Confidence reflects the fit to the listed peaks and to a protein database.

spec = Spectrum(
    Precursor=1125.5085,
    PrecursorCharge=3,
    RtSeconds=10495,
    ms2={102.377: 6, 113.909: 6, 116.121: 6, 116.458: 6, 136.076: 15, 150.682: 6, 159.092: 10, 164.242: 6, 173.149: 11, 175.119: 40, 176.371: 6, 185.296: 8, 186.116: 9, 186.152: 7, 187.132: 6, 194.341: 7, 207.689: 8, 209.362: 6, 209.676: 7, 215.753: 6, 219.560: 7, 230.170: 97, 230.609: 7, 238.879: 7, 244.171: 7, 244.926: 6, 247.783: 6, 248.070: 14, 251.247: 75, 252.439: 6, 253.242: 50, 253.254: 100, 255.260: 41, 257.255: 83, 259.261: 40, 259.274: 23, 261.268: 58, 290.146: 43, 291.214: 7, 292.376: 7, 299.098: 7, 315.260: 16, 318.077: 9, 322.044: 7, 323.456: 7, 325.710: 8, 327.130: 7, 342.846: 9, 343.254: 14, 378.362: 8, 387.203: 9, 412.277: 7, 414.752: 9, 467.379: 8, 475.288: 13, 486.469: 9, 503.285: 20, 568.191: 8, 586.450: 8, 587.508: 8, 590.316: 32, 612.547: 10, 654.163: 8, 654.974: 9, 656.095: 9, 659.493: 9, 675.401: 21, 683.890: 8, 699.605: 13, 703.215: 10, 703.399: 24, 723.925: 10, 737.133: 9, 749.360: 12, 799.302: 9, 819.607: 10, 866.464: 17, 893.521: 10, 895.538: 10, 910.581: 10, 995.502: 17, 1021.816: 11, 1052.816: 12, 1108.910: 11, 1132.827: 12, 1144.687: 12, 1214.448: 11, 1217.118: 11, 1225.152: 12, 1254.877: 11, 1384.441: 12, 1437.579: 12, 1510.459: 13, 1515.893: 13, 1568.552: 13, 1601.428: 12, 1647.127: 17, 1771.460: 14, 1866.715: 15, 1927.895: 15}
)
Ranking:
  [TMT6plex]-LC[Carbamidomethyl]SLYENDC[Carbamidomethyl]IFDK[TMT6plex]FEC[Carbamidomethyl]SWSGDDR (confidence 0.90)
Mods: a TMT 6/10/11-plex tag on the N-terminus, carbamidomethylation on C2, carbamidomethylation on C9, a TMT 6/10/11-plex tag on K13 and carbamidomethylation on C16
Theoretical neutral mass: 3373.5095 Da
Error: -1.7 ppm
Intensity explained: 24%
Bonds covered: 8 of 22
From protein: Serine/threonine-protein phosphatase 2A regulatory subunit B (MGAL_10B088162, A0A8B6E4W6)
Location: 34-56
Neutral mass: 3373.504 Da
Fragment annotation: 175.12: y_1 | 290.15: y_2 | 343.25: b_1 | 503.29: b_2 | 590.32: b_3 | 703.40: b_4 | 866.46: b_5 | 995.50: b_6 | 315.26: a_1 | 475.29: a_2 | 675.40: a_4 | 136.08: immonium Y | 159.09: immonium W | 230.17: cleaved tag

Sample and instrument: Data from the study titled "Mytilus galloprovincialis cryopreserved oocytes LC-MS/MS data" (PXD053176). The sample was obtained from Mytilus galloprovincialis. Sample details: material: oocytes; multiplexed conditions: seawater control, DMSO 1.5 M, ethylene glycol 1.5 M, each cryoprotectant with flash freezing or monitored slow freezing; fraction: 5. Proteolysis was carried out with trypsin. Recorded on LTQ Orbitrap Elite.